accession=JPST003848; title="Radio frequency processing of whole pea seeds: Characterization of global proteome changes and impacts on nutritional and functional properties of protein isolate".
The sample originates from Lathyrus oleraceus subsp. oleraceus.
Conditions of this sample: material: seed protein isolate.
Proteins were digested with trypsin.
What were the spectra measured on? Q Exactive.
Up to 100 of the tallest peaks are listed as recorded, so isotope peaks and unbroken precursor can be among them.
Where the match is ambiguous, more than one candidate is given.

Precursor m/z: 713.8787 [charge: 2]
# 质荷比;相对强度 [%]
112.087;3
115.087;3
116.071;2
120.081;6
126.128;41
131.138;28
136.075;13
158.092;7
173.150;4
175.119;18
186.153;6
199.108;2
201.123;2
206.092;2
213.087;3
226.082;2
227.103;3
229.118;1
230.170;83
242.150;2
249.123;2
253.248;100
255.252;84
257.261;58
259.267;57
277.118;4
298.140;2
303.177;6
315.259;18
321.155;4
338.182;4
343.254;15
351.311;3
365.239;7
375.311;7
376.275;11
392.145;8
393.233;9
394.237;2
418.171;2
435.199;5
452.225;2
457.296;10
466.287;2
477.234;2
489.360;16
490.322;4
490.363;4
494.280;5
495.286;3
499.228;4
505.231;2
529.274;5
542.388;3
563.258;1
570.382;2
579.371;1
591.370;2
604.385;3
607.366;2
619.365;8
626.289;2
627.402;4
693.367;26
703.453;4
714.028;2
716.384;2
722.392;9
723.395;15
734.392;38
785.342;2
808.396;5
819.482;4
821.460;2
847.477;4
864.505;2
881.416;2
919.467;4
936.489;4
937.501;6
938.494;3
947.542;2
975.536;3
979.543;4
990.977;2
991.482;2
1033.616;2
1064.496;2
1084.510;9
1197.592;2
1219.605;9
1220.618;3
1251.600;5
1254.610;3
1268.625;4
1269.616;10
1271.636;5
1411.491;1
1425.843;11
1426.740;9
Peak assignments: {"175.119": "y1 +R", "338.182": "y2 +Y", "452.225": "y3 +N", "693.367": "y5 +LQ", "808.396": "y6 +N(+0.98)", "1084.510": "y8 +FE", "343.254": "b1 +(+229.16)-I", "490.322": "b2 +F", "619.365": "b3 +E", "734.392": "b4 +N(+0.98)", "847.477": "b5 +L", "975.536": "b6 +Q", "158.092": "y1-NH3", "321.155": "y2-NH3", "435.199": "y3-NH3", "563.258": "y4-NH3", "716.384": "b4-H2O", "315.259": "a1", "591.370": "a3", "819.482": "a5", "947.542": "a6", "392.145": "internal FEN(+0.98)", "505.231": "internal FEN(+0.98)L", "112.087": "imm. R-NH3", "120.081": "imm. F", "136.075": "imm. Y", "230.170": "tag ion", "126.128": "reporter", "131.138": "reporter"}
Best candidate: (+229.16)-IFEN(+0.98)LQNYR (possible, 50%); or (+229.16)-LFEN(+0.98)LQNYR (possible, 50%)